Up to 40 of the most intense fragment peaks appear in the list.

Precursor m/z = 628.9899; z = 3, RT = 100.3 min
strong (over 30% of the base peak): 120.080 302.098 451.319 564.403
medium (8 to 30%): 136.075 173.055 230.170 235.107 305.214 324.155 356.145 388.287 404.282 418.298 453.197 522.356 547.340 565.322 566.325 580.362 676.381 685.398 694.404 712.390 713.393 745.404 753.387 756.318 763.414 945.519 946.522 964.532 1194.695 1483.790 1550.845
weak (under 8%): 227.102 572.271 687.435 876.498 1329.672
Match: DGEVPPEEFSSFIK(tmtpro) (likely, 65%) / other (unlikely, 35%)
Observed mass: 1883.948 Da
Fragment assignments: immonium F 120.080; b2 173.055; b3 302.098; cleaved tag 305.214; int. PPE 324.155; int. PEE 356.145; y1 451.319; int. PPEE 453.197; y2 564.403

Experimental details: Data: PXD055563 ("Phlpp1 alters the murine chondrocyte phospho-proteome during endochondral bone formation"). The sample was sourced from Mus musculus. Conditions of this sample: material: chondrocytes; extract: total protein (unenriched); fraction: 04. Digestion: trypsin. The instrument used was Orbitrap Fusion Lumos.